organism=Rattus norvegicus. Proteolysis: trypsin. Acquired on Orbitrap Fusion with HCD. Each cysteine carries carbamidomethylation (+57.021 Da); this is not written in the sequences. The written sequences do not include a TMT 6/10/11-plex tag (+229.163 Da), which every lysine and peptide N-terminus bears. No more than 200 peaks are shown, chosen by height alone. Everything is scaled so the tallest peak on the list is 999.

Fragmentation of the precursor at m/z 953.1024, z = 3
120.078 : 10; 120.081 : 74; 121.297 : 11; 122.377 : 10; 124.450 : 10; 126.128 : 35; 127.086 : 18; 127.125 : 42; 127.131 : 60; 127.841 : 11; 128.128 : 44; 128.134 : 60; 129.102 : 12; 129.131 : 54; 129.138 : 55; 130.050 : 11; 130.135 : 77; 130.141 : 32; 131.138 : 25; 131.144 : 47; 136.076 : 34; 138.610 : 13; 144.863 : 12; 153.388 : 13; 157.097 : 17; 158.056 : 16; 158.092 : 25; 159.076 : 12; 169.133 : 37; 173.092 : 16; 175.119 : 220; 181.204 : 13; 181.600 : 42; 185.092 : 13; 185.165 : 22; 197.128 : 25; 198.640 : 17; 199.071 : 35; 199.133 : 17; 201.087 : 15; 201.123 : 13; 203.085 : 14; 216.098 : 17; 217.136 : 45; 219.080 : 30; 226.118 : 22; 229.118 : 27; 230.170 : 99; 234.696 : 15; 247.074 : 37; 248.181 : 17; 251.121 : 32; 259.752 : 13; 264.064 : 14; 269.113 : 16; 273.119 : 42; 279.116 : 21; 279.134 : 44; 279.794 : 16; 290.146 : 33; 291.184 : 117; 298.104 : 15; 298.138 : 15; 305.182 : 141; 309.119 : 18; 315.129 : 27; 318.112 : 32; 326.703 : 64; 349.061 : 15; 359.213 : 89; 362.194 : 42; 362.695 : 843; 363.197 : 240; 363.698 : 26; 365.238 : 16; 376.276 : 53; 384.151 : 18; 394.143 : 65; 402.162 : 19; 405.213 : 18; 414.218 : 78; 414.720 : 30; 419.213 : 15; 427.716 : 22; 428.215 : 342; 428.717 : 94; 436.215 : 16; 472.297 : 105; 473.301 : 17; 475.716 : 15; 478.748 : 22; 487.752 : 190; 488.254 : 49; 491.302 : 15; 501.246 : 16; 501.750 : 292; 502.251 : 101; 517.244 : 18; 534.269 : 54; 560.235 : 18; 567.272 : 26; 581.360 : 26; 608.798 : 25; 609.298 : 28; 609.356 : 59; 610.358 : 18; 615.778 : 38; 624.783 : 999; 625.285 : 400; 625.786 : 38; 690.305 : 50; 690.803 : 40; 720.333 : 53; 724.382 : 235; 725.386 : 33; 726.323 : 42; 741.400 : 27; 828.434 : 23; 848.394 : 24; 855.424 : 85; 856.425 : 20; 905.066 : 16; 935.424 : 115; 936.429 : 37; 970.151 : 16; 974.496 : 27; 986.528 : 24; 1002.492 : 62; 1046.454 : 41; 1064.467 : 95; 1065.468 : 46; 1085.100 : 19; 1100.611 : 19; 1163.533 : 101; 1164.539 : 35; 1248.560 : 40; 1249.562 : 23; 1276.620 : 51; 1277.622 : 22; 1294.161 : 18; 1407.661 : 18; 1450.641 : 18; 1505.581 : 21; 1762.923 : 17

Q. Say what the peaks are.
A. 175.119: y1, 290.146: y2, 534.269: y4, 720.333: y6, 848.394: y7, 935.424: y8, 1064.467: y9, 1163.533: y10, 1276.620: y11, 1407.661: y12, 359.213: b1, 472.297: b2, 609.356: b3, 305.182: b3^2, 724.382: b4, 362.695: b4^2, 855.424: b5, 428.215: b5^2, 1002.492: b6, 501.750: b6^2, 567.272: b7^2, 1248.560: b8, 624.783: b8^2, 690.305: b9^2, 1450.641: b10, 158.092: y1-17, 273.119: y2-17, 517.244: y4-17, 1046.454: y9-18, 419.213: b5-18^2, 615.778: b8-18^2, 581.360: a3, 974.496: a6, 201.123: int(VE-28), 203.085: int(MA), 216.098: int(SQ), 219.080: int(DM-28), 229.118: int(VE), 247.074: int(DM), 251.121: int(MF-28), 279.116: int(MF), 315.129: int(QGE), 318.112: int(DMA), 394.143: int(DMF), 402.162: int(ESQG), 120.081: F immonium, 230.170: tag ion, 126.128: tag reporter, 127.125: tag reporter, 127.131: tag reporter, 128.128: tag reporter, 128.134: tag reporter, 129.131: tag reporter, 129.138: tag reporter, 130.135: tag reporter, 130.141: tag reporter, 131.138: tag reporter, 131.144: tag reporter, 363.197: b4^2 M+1, 363.698: b4^2 M+2, 428.717: b5^2 M+1, 473.301: b2 M+1, 502.251: b6^2 M+1, 610.358: b3 M+1, 625.285: b8^2 M+1, 625.786: b8^2 M+2, 690.803: b9^2 M+1, 725.386: b4 M+1, 856.425: b5 M+1, 936.429: y8 M+1, 1065.468: y9 M+1, 1164.539: y10 M+1, 1249.562: b8 M+1, 1277.622: y11 M+1

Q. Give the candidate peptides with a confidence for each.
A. ELHDMFMDMAMLVESQGEMIDR
Estimated confidence: 99%
Also possible: nothing close

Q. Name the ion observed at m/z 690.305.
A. The peak at m/z 690.305 is the ion b9^2, which here means the first 9 residues (ELHDMFMDM), charge 2+.

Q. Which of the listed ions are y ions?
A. y1, y2, y4, y6, y7, y8, y9, y10, y11 and y12.

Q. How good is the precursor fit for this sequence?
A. The calculated m/z equals 953.1015; accordingly, the error equals +0.9 ppm.

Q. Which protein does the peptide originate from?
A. Syntaxin-1A (Stx1a, P32851), residues 211 to 232.